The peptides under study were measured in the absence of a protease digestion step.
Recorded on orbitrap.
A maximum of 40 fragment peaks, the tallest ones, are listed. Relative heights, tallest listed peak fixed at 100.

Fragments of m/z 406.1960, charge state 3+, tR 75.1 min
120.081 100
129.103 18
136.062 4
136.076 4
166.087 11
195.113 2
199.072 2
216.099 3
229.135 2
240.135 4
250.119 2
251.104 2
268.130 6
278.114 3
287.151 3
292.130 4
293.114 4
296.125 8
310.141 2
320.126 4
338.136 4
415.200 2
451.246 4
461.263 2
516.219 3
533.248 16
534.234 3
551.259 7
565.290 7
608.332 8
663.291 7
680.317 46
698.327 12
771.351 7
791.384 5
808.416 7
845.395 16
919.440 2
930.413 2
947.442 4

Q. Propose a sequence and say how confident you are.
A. {"NEKFFRNDF": "near certain, 99%"}

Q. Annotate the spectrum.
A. imm F = 120.081, y1 = 166.087, a2 = 216.099, internal-FFR = 451.246, y4-18 = 533.248, y4-17 = 534.234, y4 = 551.259, internal-FFRN = 565.290, y5-18 = 680.317, y5 = 698.327, y6 = 845.395, b7-17 = 919.440